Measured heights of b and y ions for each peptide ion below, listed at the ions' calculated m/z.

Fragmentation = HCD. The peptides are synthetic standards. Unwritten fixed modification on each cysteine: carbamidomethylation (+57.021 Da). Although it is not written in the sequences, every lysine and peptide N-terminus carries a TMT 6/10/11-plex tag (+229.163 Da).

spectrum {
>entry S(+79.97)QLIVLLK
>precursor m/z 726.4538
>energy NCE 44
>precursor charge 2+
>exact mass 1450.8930
peak_mz,Relative,ion
376.276,999,y1
397.169,200,b1
489.360,629,y2
602.444,629,y3
638.311,180,b3
701.512,500,y4
751.395,100,b4
814.596,240,y5
850.464,60,b5
927.680,80,y6
1055.739,30,y7
}

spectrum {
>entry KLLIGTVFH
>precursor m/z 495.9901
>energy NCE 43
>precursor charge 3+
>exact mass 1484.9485
peak_mz,Relative,ion
156.077,999,y1
294.218,90,b1^2
303.145,110,y2
350.760,240,b2^2
407.302,529,b3^2
463.844,230,b4^2
492.355,490,b5^2
542.878,250,b6^2
587.428,50,b1
592.413,20,b7^2
700.512,40,b2
813.596,50,b3
926.680,30,b4
983.702,30,b5
1084.749,20,b6
}

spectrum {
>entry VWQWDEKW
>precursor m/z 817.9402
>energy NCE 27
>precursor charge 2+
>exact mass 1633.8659
peak_mz,Relative,ion
329.239,736,b1
515.318,263,b2
562.355,315,y2
691.398,789,y3
715.895,631,b7^2
806.425,263,y4
829.456,158,b4
944.483,841,b5
992.504,421,y5
1073.525,210,b6
1120.562,315,y6
1306.642,999,y7
}

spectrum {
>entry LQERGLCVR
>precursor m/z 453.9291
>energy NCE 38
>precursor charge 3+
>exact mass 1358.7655
peak_mz,Relative,ion
175.119,849,y1
217.613,60,y3^2
274.187,210,y2
343.254,500,b1
378.732,270,b4^2
380.716,420,y6^2
407.243,160,b5^2
434.218,559,y3
445.237,50,y7^2
463.785,480,b6^2
471.313,480,b2
509.267,260,y8^2
543.800,699,b7^2
547.302,220,y4
600.355,270,b3
604.324,999,y5
}

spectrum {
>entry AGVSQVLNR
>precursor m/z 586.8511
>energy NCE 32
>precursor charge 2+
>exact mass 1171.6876
peak_mz,Relative,ion
175.119,749,y1
301.207,500,b1
457.297,500,b3
672.388,999,b5
716.405,250,y6
771.456,999,b6
872.495,500,y8
884.540,500,b7
998.583,500,b8
}

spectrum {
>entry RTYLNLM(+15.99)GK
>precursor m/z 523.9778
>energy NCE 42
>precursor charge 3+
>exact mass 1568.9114
peak_mz,Relative,ion
193.639,50,b1^2
244.163,110,b2^2
290.670,10,y3^2
325.695,110,b3^2
376.276,190,y1
382.237,140,b4^2
386.271,60,b1
433.297,999,y2
439.258,749,b5^2
460.775,90,y6^2
487.319,30,b2
495.800,140,b6^2
580.333,80,y3
650.382,70,b3
693.417,20,y4
763.466,90,b4
877.509,260,b5
990.593,40,b6
}

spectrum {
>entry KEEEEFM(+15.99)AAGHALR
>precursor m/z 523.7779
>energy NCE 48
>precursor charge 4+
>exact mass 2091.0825
peak_mz,Relative,ion
175.119,310,y1
248.653,120,y4^2
277.164,50,y5^2
288.203,80,y2
294.218,50,b1^2
312.682,20,y6^2
348.201,10,y7^2
358.739,100,b2^2
359.240,300,y3
423.260,300,b3^2
487.782,599,b4^2
496.299,100,y4
552.303,999,b5^2
553.320,350,y5
587.428,20,b1
624.358,170,y6
625.837,250,b6^2
695.395,110,y7
699.355,20,b7^2
974.556,30,b4
1103.599,40,b5
}

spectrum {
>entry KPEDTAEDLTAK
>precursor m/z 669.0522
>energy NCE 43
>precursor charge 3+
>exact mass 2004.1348
peak_mz,Relative,ion
294.218,190,b1^2
342.744,20,b2^2
376.276,430,y1
407.265,140,b3^2
447.313,440,y2
464.779,999,b4^2
515.303,200,b5^2
548.361,430,y3
550.821,120,b6^2
587.428,330,b1
615.343,140,b7^2
661.445,250,y4
672.856,559,b8^2
729.398,30,b9^2
776.472,120,y5
813.523,20,b3
905.514,50,y6
928.550,70,b4
976.551,40,y7
1029.598,20,b5
1077.599,40,y8
1100.635,10,b6
1192.626,20,y9
1229.678,10,b7
1344.705,50,b8
1418.721,50,y11
}

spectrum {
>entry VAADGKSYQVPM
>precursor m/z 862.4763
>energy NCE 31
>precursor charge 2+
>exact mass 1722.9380
peak_mz,Relative,ion
247.111,170,y2
329.239,80,b1
346.180,20,y3
400.276,40,b2
471.313,30,b3
500.813,20,b6^2
544.329,30,b7^2
586.340,150,b4
625.861,100,b8^2
689.890,949,b9^2
739.424,999,b10^2
787.951,20,b11^2
1138.613,30,y8
1378.773,20,b9
}

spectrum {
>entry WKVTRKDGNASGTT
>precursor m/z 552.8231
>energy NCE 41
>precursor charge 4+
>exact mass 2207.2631
peak_mz,Relative,ion
120.066,999,y1
221.113,190,y2
377.246,60,b5^3
387.257,110,b2^2
416.250,60,b1
436.792,60,b3^2
487.315,70,b4^2
496.332,40,b6^3
534.675,529,b7^3
553.682,90,b8^3
565.366,30,b5^2
591.696,190,b9^3
598.348,40,y13^3
615.375,190,b10^3
644.386,350,b11^3
663.393,509,b12^3
697.076,80,b13^3
}

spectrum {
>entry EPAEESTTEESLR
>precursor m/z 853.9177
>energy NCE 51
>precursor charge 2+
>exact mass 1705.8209
peak_mz,Relative,ion
175.119,999,y1
288.203,150,y2
359.213,879,b1
375.235,280,y3
456.266,160,b2
504.278,130,y4
527.303,220,b3
633.320,30,y5
656.345,230,b4
734.368,30,y6
785.388,130,b5
835.416,20,y7
872.420,40,b6
922.448,30,y8
1051.490,20,y9
}